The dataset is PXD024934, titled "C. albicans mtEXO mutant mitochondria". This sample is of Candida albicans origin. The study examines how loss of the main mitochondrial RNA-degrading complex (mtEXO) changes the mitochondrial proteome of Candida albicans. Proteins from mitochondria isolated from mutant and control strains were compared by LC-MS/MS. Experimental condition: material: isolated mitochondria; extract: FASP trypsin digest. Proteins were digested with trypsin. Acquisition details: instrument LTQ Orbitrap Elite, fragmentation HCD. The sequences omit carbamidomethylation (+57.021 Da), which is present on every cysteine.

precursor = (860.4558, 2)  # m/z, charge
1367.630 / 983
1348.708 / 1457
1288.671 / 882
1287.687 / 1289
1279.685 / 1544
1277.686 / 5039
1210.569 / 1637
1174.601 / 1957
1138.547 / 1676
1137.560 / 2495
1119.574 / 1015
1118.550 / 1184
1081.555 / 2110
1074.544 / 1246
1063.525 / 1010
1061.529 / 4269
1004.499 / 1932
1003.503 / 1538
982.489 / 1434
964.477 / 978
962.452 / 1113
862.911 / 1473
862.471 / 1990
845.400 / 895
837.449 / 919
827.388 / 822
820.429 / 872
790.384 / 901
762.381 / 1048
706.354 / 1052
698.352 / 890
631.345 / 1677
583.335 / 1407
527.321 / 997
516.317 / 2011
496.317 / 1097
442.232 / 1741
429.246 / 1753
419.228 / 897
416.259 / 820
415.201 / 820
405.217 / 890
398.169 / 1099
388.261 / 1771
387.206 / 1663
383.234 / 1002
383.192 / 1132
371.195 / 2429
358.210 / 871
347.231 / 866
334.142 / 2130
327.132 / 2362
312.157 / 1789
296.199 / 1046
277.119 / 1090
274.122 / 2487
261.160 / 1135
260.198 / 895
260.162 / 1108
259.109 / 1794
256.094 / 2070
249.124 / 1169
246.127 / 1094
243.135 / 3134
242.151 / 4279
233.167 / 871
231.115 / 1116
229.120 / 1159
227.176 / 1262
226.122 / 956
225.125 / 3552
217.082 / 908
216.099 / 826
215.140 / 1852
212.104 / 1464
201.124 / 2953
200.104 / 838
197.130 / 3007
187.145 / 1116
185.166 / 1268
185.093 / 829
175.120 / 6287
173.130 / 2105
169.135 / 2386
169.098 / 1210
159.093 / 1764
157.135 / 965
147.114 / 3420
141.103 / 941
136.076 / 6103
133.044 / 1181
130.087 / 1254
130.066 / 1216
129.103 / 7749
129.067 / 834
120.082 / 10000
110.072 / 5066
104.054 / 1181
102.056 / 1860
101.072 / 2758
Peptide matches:
1. EFGVLLGELNQTNGTK | high, 99%
Modified residues: none | Theoretical neutral mass: 1718.8839 Da | Precursor mass error: +7.6 ppm | Intensity explained: 25% | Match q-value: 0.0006 | Protein: Nuclear pore protein (CAALFM_C201220WA, A0A1D8PGB0) | Organism: Candida albicans | Precursor neutral mass: 1718.897 Da
Peaks accounted for: immonium Q at 101.072, a1 at 102.056, immonium F at 120.082, y1-H2O at 129.103, y1-NH3 at 130.087, y1 at 147.114, a2 at 249.124, b2-H2O at 259.109, b2 at 277.119, b3 at 334.142, b4-H2O at 415.201, y4 at 419.228, y7 at 762.381, y9 at 1004.499, y10 at 1061.529, y11 at 1174.601, y12 at 1287.687